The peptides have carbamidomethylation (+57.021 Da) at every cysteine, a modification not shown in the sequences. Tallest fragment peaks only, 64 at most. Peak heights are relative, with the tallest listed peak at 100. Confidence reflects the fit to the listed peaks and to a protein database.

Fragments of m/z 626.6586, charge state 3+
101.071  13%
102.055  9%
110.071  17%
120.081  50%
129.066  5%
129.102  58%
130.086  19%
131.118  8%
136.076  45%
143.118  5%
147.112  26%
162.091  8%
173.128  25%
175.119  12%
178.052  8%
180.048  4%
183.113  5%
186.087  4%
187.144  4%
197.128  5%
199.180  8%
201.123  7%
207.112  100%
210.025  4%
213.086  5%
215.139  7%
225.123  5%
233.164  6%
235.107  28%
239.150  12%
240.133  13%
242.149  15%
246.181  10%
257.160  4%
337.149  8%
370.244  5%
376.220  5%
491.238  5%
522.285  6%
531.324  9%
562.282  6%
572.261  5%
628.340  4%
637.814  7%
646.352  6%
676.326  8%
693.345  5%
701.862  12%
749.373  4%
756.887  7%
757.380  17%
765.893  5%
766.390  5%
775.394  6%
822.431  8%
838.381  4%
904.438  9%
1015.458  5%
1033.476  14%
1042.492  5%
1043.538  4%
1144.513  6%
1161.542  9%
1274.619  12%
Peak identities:
207.11	a2
129.10	y1-H2O
120.08	immonium F
235.11	b2
147.11	y1
130.09	y1-NH3
757.38	y6-H2O
242.15	IQ internal
1033.48	y8
101.07	immonium Q
1274.62	y10
701.86	y11 2+
246.18	y2
531.32	y4
904.44	y7
1161.54	y9
102.06	immonium E
822.43	y13 2+
756.89	y12-H2O 2+
637.81	y10 2+
775.39	y6
646.35	y5
1144.51	y9-NH3
766.39	y12 2+ isotope
765.89	y12 2+
1015.46	y8-H2O
370.24	IQK internal
572.26	y9-H2O 2+
693.35	y11-NH3 2+
257.16	y4-H2O 2+
628.34	y5-H2O
Top hit: SFIQKLQEEEDREVK
Estimated probability: 0.99
Modifications: none
Molecular formula: C81H132N22O29
Theoretical neutral mass: 1876.9531 Da
Precursor error: +0.5 ppm
Cleavages seen: 12 of 14
Source protein: Ras association domain-containing protein 2 (RASSF2, P50749)
Species: Homo sapiens
Precursor neutral mass: 1876.954 Da
Residues the ladder does not order: S1-F2, R12-E13

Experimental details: Origin (species): Homo sapiens. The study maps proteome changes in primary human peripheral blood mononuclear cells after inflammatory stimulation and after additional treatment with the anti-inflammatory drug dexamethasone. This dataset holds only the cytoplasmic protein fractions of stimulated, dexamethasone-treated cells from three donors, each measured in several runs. Experimental condition: material: peripheral blood mononuclear cells; treatment: inflammatory stimulation plus dexamethasone; extract: cytoplasmic proteins. Protease used: trypsin. The fragmentation method was HCD.